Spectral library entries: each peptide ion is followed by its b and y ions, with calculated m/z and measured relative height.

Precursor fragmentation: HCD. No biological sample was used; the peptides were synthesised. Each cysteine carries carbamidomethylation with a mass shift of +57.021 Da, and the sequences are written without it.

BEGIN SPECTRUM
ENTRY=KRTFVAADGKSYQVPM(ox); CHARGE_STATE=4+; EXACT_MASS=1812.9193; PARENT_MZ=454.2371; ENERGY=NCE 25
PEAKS
166.0532:31% (y_1),
193.6292:1% (b_3^2+),
263.1060:100% (y_2),
316.6976:5% (b_5^2+),
352.2161:5% (b_6^2+),
362.1744:3% (y_3),
387.7347:5% (b_7^2+),
442.2385:3% (b_12^3+),
445.2481:10% (b_8^2+),
473.7589:2% (b_9^2+),
484.9247:12% (b_13^3+),
517.9474:9% (b_14^3+),
533.3195:2% (b_4),
537.8063:3% (b_10^2+),
550.2984:1% (b_15^3+),
581.3224:2% (b_11^2+),
632.3879:4% (b_5),
662.8541:2% (b_12^2+),
703.4250:3% (b_6),
726.8834:35% (b_13^2+),
774.4621:1% (b_7),
776.4175:4% (b_14^2+),
889.4890:1% (b_8),
946.5105:1% (b_9)
END SPECTRUM

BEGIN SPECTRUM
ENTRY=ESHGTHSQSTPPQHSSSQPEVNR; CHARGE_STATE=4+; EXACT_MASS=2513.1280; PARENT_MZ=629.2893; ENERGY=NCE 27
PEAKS
307.6665:30% (y_5^2+),
325.1381:9% (b_6^2+),
354.1408:8% (b_3),
368.6541:8% (b_7^2+),
388.2303:8% (y_3),
416.1864:4% (b_12^3+),
432.6834:16% (b_8^2+),
476.1994:8% (b_9^2+),
488.2393:9% (y_13^3+),
504.5589:15% (b_14^3+),
526.7232:18% (b_10^2+),
533.5696:22% (b_15^3+),
562.5803:11% (b_16^3+),
570.7733:18% (y_10^2+),
591.5909:7% (b_17^3+),
614.3256:76% (y_5),
634.2772:18% (b_18^3+),
649.2689:11% (b_6),
683.3289:12% (y_12^2+),
687.8053:9% (b_13^2+),
721.0054:22% (y_20^3+),
731.8553:100% (y_13^2+),
742.3842:7% (y_6),
756.3347:4% (b_14^2+),
766.6917:18% (y_21^3+),
782.3792:10% (y_14^2+),
825.8951:29% (y_15^2+),
829.4163:13% (y_7),
886.8828:6% (b_17^2+),
916.4483:29% (y_8),
950.9120:8% (b_18^2+),
951.3915:9% (b_9),
1003.4803:26% (y_9),
1052.4392:8% (b_10),
1365.6505:3% (y_12)
END SPECTRUM

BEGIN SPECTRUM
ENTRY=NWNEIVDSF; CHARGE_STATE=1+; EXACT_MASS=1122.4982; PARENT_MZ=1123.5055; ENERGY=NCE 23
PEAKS
301.1295:21% (b_2),
544.2150:84% (b_4),
657.2991:100% (b_5),
756.3675:75% (b_6),
823.3832:13% (y_7),
871.3945:41% (b_7),
958.4265:47% (b_8)
END SPECTRUM

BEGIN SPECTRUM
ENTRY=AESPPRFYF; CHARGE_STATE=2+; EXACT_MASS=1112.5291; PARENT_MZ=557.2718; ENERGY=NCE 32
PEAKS
166.0863:25% (y_1),
201.0870:50% (b_2),
288.1190:7% (b_3),
329.1496:5% (y_2),
365.1896:2% (y_5^2+),
413.7159:55% (y_6^2+),
457.2320:3% (y_7^2+),
632.3191:6% (y_4),
638.3256:2% (b_6),
729.3719:90% (y_5),
785.3940:5% (b_7),
826.4246:67% (y_6),
913.4567:100% (y_7),
948.4574:6% (b_8),
1042.4993:2% (y_8)
END SPECTRUM

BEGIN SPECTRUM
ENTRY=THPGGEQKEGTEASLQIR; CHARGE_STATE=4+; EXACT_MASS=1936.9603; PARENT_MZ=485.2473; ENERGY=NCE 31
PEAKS
175.1190:23% (y_1),
239.1139:99% (b_2),
265.1765:8% (y_4^2+),
288.2030:32% (y_2),
308.6925:5% (y_5^2+),
416.2616:100% (y_3),
450.2096:5% (b_5),
529.3456:43% (y_4),
561.7623:8% (b_11^2+),
567.2918:7% (y_16^3+),
579.2521:8% (b_6),
616.3777:65% (y_5),
626.2836:21% (b_12^2+),
661.8022:10% (b_13^2+),
687.4148:16% (y_6),
705.3182:3% (b_14^2+),
707.3107:12% (b_7),
773.3970:2% (y_14^2+),
835.4057:2% (b_8)
END SPECTRUM

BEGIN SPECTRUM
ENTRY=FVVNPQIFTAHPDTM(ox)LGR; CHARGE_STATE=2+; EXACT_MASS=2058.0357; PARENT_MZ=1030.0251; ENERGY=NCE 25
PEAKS
175.1190:3% (y_1),
232.1404:4% (y_2),
247.1441:21% (b_2),
345.2245:2% (y_3),
346.2125:9% (b_3),
460.2554:16% (b_4),
557.3082:2% (b_5),
593.3076:20% (y_5),
685.3668:8% (b_6),
708.3345:2% (y_6),
798.4509:19% (b_7),
800.4011:100% (y_14^2+),
805.3873:76% (y_7),
857.4225:52% (y_15^2+),
857.9165:51% (b_15^2+),
906.9567:39% (y_16^2+),
942.4462:37% (y_8),
945.5193:9% (b_8),
956.4909:2% (y_17^2+),
1013.4833:20% (y_9),
1046.5669:4% (b_9),
1114.5310:20% (y_10),
1117.6040:9% (b_10),
1254.6630:32% (b_11),
1261.5994:46% (y_11),
1374.6835:10% (y_12),
1466.7427:7% (b_13),
1502.7421:3% (y_13),
1599.7948:28% (y_14),
1713.8378:3% (y_15),
1714.8258:4% (b_15),
1812.9061:2% (y_16)
END SPECTRUM

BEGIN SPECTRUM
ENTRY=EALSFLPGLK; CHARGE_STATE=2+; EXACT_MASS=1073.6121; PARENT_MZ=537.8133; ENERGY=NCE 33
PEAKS
147.1128:8% (y_1),
201.0870:34% (b_2),
260.1969:3% (y_2),
314.1711:4% (b_3),
317.2183:5% (y_3),
401.2031:1% (b_4),
414.2711:100% (y_4),
437.7735:2% (y_8^2+),
527.3552:37% (y_5),
674.4236:37% (y_6),
758.4083:2% (b_7),
761.4556:68% (y_7),
874.5397:20% (y_8),
945.5768:2% (y_9)
END SPECTRUM

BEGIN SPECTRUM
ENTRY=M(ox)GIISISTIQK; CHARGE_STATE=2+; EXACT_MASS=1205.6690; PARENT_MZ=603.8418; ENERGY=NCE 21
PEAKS
147.1128:5% (y_1),
205.0641:12% (b_2),
275.1714:5% (y_2),
318.1482:85% (b_3),
388.2554:2% (y_3),
431.2323:22% (b_4),
489.3031:6% (y_4),
501.8133:1% (y_9^2+),
518.2643:6% (b_5),
576.3351:18% (y_5),
631.3484:3% (b_6),
689.4192:13% (y_6),
718.3804:2% (b_7),
776.4512:56% (y_7),
819.4280:1% (b_8),
889.5353:100% (y_8),
932.5121:1% (b_9),
1002.6194:5% (y_9),
1059.6409:3% (y_10),
1060.5707:3% (b_10)
END SPECTRUM

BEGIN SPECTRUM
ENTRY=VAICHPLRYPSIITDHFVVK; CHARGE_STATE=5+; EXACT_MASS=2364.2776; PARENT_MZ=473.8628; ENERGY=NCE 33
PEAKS
147.1128:92% (y_1),
171.1128:52% (b_2),
173.1284:31% (y_3^2+),
246.1812:50% (y_2),
315.1921:29% (y_5^2+),
345.2496:22% (y_3),
372.7056:6% (y_6^2+),
423.2294:21% (y_7^2+),
473.5941:9% (y_12^3+),
474.2658:100% (b_8^2+),
479.7715:21% (y_8^2+),
492.3181:40% (y_4),
595.6735:56% (y_15^3+),
604.3239:9% (b_10^2+),
629.3770:40% (y_5),
641.3597:46% (y_16^3+),
694.7033:39% (y_17^3+),
707.3752:18% (b_18^3+),
744.4039:22% (y_6),
845.4516:58% (y_7),
893.0065:89% (y_15^2+),
958.5356:23% (y_8),
1071.6198:13% (y_9)
END SPECTRUM

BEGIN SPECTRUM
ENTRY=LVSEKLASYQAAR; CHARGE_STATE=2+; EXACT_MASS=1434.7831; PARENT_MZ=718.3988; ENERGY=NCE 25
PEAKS
175.1190:10% (y_1),
213.1598:19% (b_2),
246.1561:3% (y_2),
300.1918:7% (b_3),
317.1932:5% (y_3),
429.2344:16% (b_4),
445.2518:8% (y_4),
504.2853:15% (y_9^2+),
557.3293:22% (b_5),
560.3058:2% (b_10^2+),
568.8066:10% (y_10^2+),
608.3151:13% (y_5),
612.3226:100% (y_11^2+),
661.8568:16% (y_12^2+),
670.4134:40% (b_6),
695.3471:45% (y_6),
741.4505:23% (b_7),
766.3842:83% (y_7),
828.4825:4% (b_8),
879.4683:75% (y_8),
1007.5632:21% (y_9),
1119.6045:2% (b_10),
1136.6058:2% (y_10),
1190.6416:2% (b_11),
1223.6378:25% (y_11),
1261.6787:3% (b_12)
END SPECTRUM